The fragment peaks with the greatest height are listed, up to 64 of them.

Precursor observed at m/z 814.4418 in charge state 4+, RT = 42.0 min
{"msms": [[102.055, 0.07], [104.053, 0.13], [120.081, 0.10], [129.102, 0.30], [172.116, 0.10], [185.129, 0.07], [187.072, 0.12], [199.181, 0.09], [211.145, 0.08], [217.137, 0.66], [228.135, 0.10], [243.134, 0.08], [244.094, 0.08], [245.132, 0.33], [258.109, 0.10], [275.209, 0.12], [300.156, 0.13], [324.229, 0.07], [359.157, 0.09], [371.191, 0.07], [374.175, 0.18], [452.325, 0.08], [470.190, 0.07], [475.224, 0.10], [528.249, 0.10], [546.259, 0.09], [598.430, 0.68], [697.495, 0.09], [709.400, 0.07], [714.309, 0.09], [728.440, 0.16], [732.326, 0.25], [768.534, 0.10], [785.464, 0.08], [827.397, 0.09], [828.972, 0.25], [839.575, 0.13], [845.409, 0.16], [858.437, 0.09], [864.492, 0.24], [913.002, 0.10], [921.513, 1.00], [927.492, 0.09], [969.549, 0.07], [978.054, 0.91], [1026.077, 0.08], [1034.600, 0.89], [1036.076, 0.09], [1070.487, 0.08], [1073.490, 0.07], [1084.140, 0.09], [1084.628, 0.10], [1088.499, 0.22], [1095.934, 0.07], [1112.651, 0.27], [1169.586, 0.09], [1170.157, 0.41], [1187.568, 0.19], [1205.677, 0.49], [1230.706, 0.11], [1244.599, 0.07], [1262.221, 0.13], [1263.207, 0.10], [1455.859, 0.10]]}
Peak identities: 102.055 -> Imm-E | 104.053 -> Imm-M | 120.081 -> Imm-F | 129.102 -> y1-H2O | 185.129 -> int. IA | 187.072 -> int. GE | 211.145 -> int. PL | 217.137 -> a2 | 228.135 -> int. IN | 243.134 -> int. LE | 244.094 -> int. ADG | 245.132 -> b2 | 258.109 -> int. AGE | 275.209 -> y2 | 300.156 -> int. GEI | 324.229 -> int. PLI | 359.157 -> int. ETAG | 371.191 -> int. AGEI | 374.175 -> b3 | 452.325 -> int. PLIK | 475.224 -> b4 | 528.249 -> b5-H2O | 546.259 -> b5 | 598.430 -> y5 | 697.495 -> y6 | 714.309 -> b7-H2O | 728.440 -> y13++ | 732.326 -> b7 | 768.534 -> y7 | 785.464 -> y14++ | 827.397 -> b8-H2O | 828.972 -> y15++ | 839.575 -> y8 | 845.409 -> b8 | 864.492 -> y16++ | 913.002 -> y17-NH3++ | 921.513 -> y17++ | 969.549 -> y18-NH3++ | 978.054 -> y18++ | 1026.077 -> y19-NH3++ | 1034.600 -> y19++ | 1070.487 -> b11-H2O | 1084.140 -> y20++ | 1088.499 -> b11 | 1112.651 -> y21++ | 1170.157 -> y22++ | 1187.568 -> b12 | 1205.677 -> y23++ | 1230.706 -> y11 | 1262.221 -> y24++ | 1455.859 -> y13
Ranked matches: {"MLETAGEIADGVLINASNPKDFEAAVPLIKK": "very high"}
Modifications: none
Calculated mass: 3253.7268 Da
Mass error: +3.5 ppm
Matched intensity: 91%
From protein: 5,10-methylenetetrahydromethanopterin reductase (mer, Q6M159)
Position in protein: 155-185
Order not fixed by the main ion series: M1-L2, G6-E7, P19-K20, D21-E23, P27-I29

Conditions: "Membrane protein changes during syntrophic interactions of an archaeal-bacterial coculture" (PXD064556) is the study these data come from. The study covers Nitratidesulfovibrio vulgaris str. Hildenborough and Methanococcus maripaludis S2. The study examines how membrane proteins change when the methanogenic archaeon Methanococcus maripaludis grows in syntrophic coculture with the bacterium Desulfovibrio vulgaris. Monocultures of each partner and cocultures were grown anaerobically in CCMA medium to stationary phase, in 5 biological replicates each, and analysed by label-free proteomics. Recorded for this sample: treatment: monoculture; material: whole cells; medium: CCMA medium, anaerobic, 37 °C; time: stationary phase. The proteins were cleaved with trypsin. Instrument = Orbitrap Exploris 480; fragmentation = HCD.